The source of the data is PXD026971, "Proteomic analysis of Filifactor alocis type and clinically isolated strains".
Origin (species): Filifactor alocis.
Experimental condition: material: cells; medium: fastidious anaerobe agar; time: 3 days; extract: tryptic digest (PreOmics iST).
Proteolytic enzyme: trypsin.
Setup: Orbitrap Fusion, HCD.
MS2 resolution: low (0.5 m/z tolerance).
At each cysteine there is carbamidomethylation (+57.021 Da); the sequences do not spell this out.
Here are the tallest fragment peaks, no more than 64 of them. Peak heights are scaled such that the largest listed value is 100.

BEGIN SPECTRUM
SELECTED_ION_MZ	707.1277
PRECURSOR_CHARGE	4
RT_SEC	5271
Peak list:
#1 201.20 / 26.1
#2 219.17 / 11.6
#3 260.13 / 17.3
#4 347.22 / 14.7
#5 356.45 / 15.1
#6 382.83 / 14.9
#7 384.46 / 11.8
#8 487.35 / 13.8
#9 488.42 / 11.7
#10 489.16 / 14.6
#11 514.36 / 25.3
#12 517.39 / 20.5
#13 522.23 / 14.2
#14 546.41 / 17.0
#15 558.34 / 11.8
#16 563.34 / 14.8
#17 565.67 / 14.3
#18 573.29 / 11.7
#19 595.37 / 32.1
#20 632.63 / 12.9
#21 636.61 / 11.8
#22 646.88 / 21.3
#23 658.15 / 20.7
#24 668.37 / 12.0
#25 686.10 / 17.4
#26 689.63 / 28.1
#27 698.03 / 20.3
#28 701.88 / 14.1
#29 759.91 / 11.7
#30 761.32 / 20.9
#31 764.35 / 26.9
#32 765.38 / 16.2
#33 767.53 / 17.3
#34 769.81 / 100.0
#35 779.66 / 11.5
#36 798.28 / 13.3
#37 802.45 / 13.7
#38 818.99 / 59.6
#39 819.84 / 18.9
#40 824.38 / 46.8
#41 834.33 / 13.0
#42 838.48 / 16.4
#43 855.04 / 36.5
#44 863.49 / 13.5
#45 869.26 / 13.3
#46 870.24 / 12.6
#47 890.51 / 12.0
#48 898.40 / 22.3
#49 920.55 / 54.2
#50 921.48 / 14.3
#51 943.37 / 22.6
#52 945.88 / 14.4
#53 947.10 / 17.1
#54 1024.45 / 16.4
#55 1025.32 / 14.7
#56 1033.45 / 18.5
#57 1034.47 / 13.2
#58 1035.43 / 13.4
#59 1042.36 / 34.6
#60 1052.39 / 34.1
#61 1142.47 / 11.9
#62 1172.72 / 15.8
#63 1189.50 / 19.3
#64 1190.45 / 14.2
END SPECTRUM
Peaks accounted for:
769.81  y_14(2+)
818.99  y_15(2+) or b_14(2+)
920.55  y_8
1042.36  b_9
689.63  y_13(2+)
764.35  y_6
514.36  y_4
943.37  b_8
517.39  y_9(2+)
1189.50  b_10 or y_11
1033.45  y_9
1024.45  b_9-H2O
838.48  b_15-H2O(2+)
765.38  y_6 iso1
382.83  y_6(2+)
921.48  y_8 iso1
863.49  y_7
1034.47  y_9 iso1
Rank 1: ELNLKSEEVFVCSTGVIGVHLPLER
Chance of being right: 90%
Could also be: n/a
Mods: only the fixed ones | Calculated monoisotopic mass: 2824.4793 Da | Share of listed intensity explained: 40% | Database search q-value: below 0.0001 | Protein: Arginine biosynthesis bifunctional protein ArgJ (argJ, D6GTX8) | Location: 106-130 | Organism: Filifactor alocis